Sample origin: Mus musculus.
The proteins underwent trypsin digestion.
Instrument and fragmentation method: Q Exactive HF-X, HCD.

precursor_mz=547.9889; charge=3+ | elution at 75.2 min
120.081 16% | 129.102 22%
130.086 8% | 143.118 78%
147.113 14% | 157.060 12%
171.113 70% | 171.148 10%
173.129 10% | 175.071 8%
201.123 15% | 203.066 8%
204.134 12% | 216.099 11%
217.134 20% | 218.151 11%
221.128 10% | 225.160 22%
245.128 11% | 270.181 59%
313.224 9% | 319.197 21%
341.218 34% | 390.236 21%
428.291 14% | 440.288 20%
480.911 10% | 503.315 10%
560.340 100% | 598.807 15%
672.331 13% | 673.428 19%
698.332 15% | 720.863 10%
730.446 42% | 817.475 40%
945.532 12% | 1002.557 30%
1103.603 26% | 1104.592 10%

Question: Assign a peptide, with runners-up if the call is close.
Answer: GLVAVVTGGASGLGLATAK 99%

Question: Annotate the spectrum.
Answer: 147.113 is y1, 218.151 is y2, 319.197 is y3, 390.236 is y4, 503.315 is y5, 560.340 is y6, 673.428 is y7, 730.446 is y8, 817.475 is y9, 945.532 is y11, 1002.557 is y12, 1103.603 is y13, 171.113 is b2, 270.181 is b3, 341.218 is b4, 440.288 is b5, 129.102 is y1-H2O, 130.086 is y1-NH3, 201.123 is y2-NH3, 143.118 is a2, 313.224 is a4, 216.099 is TGG internal

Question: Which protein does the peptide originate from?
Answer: 3-hydroxyacyl-CoA dehydrogenase type-2 (Hsd17b10, A2AFQ2), residues 10 to 28.